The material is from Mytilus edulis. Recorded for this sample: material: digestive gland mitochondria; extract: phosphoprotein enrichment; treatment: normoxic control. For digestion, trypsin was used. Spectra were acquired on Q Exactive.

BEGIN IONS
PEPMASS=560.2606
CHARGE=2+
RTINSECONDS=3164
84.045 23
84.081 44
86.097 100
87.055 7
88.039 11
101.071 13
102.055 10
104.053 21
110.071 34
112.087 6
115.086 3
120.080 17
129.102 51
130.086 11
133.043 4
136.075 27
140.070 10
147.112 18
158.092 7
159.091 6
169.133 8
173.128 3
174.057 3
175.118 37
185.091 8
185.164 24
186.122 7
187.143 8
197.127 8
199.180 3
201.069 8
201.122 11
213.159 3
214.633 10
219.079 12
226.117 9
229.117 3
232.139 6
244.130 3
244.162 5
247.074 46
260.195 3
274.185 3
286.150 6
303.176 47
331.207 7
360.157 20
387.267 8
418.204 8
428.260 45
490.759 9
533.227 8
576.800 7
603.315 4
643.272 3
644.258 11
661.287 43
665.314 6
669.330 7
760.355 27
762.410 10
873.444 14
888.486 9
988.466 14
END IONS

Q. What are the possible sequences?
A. MDLVQDDQR
Probability correct: 99%

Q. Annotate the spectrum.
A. y1 175.12, y2 303.18, y3 418.20, y4 533.23, y5 661.29, y6 760.36, y7 873.44, y8 988.47, b2 247.07, b3 360.16, y1-NH3 158.09, y2-NH3 286.15, y5-H2O 643.27, y5-NH3 644.26, a2 219.08, internal LV-CO 185.16, internal DL-CO 201.12, internal LV 213.16, internal DL 229.12, Imm-Q-NH3 84.05, Imm-L/I 86.10, Imm-D 88.04, Imm-Q 101.07, Imm-M 104.05, Imm-R-NH3 112.09

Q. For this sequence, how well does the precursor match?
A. The m/z should be 560.2586 in theory, so the error is +3.6 ppm.

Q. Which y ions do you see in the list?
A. y1, y2, y3, y4, y5, y6, y7 and y8.

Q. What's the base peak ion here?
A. The peak at m/z 86.097 is Imm-L/I: the immonium ion of leucine or isoleucine.